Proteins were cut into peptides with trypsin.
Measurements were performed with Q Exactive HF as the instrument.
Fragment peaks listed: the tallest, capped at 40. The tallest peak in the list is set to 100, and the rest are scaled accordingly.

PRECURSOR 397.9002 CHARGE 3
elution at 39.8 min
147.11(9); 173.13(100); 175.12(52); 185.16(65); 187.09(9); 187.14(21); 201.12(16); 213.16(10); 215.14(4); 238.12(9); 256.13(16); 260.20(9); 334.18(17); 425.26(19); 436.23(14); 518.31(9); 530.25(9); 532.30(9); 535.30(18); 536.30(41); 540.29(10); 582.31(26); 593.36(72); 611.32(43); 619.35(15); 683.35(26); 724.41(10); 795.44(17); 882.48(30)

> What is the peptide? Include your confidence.
VLPSAIADLHR (confidence 0.99)

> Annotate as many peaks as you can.
175.12 [y(1)]; 185.16 [a(2)]; 213.16 [b(2)]; 238.12 [int PSA-18]; 256.13 [int PSA]; 425.26 [y(3)]; 540.29 [y(4)]; 611.32 [y(5)]; 724.41 [y(6)]; 795.44 [y(7)]; 882.48 [y(8)]